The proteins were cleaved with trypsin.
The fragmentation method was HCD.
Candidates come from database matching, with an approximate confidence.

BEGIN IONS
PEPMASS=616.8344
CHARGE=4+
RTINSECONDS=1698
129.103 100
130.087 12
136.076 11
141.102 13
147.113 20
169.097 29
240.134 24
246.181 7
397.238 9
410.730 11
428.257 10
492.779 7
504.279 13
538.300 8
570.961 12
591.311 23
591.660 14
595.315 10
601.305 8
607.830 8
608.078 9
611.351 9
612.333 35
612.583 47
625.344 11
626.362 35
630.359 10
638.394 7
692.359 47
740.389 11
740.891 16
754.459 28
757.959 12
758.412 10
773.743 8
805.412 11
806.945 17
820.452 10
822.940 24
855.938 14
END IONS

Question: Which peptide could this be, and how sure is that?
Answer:
- AVRDALKTEFKANAEKTSGSNVK | confident

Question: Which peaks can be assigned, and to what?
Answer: 147.113 -> y1, 246.181 -> y2, 504.279 -> y5, 591.311 -> y6, 692.359 -> y7, 820.452 -> y8, 410.730 -> y8²⁺, 740.891 -> y14²⁺, 805.412 -> y15²⁺, 855.938 -> y16²⁺, 570.961 -> y16³⁺, 626.362 -> b6, 754.459 -> b7, 428.257 -> b8²⁺, 492.779 -> b9²⁺, 630.359 -> b11²⁺, 758.412 -> b14²⁺, 822.940 -> b15²⁺, 591.660 -> b16³⁺, 625.344 -> b17³⁺, 740.389 -> b21³⁺, 129.103 -> y1-H2O, 130.087 -> y1-NH3, 612.333 -> precursor-H2O⁴⁺, 612.583 -> precursor-NH3⁴⁺

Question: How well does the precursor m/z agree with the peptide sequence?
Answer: Theoretical m/z = 616.8343, thus error = +0.1 ppm.